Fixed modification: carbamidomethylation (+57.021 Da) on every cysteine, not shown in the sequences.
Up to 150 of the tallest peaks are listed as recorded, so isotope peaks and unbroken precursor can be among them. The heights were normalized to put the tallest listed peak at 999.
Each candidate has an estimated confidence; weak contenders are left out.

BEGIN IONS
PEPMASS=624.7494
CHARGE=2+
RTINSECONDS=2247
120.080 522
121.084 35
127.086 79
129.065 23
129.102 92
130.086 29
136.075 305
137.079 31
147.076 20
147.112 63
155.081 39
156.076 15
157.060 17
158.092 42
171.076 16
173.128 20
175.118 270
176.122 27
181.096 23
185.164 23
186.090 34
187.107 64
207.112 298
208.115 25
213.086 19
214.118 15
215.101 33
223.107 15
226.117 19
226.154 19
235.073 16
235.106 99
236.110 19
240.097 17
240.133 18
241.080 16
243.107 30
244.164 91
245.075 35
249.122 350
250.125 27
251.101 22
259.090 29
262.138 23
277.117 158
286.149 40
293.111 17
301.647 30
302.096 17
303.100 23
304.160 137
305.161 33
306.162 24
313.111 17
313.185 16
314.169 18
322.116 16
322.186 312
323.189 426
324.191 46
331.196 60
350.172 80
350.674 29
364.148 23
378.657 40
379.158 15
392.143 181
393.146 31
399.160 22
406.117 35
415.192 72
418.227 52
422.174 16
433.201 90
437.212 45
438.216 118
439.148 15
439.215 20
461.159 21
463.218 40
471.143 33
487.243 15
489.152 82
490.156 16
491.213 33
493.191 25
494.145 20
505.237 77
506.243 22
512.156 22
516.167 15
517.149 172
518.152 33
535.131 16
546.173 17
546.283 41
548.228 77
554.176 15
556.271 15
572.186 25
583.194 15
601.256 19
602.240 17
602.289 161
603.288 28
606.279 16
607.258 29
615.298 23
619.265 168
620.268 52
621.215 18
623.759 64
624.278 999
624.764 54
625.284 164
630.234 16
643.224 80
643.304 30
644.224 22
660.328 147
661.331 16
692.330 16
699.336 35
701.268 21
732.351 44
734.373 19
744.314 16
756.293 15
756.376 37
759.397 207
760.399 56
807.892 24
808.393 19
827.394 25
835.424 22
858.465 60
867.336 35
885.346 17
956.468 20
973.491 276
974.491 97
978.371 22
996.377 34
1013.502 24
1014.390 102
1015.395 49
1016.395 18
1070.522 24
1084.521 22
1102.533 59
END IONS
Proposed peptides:
1. AYEEIADEER and an aluminium ion in place of three protons (+23.958 Da), position not fixed by the fragments (prob. 90%)
Protein's organism: Mus musculus; Measured neutral mass: 1247.484 Da
Peak identities: [(175.118, "y1"), (304.160, "y2"), (433.201, "y3"), (548.228, "y4"), (619.265, "y5"), (732.351, "y6"), (885.346, "y7"), (1014.390, "y8"), (235.106, "b2"), (364.148, "b3"), (517.149, "b4"), (630.234, "b5"), (701.268, "b6"), (158.092, "y1-NH3"), (286.149, "y2-H2O"), (415.192, "y3-H2O"), (601.256, "y5-H2O"), (602.240, "y5-NH3"), (867.336, "y7-H2O"), (996.377, "y8-H2O"), (207.112, "a2"), (489.152, "a4"), (136.075, "Imm-Y"), (137.079, "Imm-Y iso1"), (176.122, "y1 iso1"), (208.115, "a2 iso1"), (236.110, "b2 iso1"), (305.161, "y2 iso1"), (490.156, "a4 iso1"), (518.152, "b4 iso1"), (620.268, "y5 iso1"), (1015.395, "y8 iso1"), (1016.395, "y8 iso2")]

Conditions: The sample was prepared from Mus musculus. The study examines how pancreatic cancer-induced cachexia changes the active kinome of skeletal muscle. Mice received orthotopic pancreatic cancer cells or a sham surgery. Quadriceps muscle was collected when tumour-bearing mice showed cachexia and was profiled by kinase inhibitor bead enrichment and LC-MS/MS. Quadriceps lysate (1 mg protein) enriched on multiplexed kinase inhibitor beads, then reduced, alkylated and digested with trypsin; C18 cleanup; nanoLC C18 120-min gradient; Orbitrap data-dependent acquisition with HCD. Recorded for this sample: strain: C57BL/6J; material: quadriceps muscle; extract: multiplexed kinase inhibitor bead enrichment. Peptides were produced with trypsin as the protease. Peptides were fragmented with HCD and the spectra were recorded on Q Exactive HF.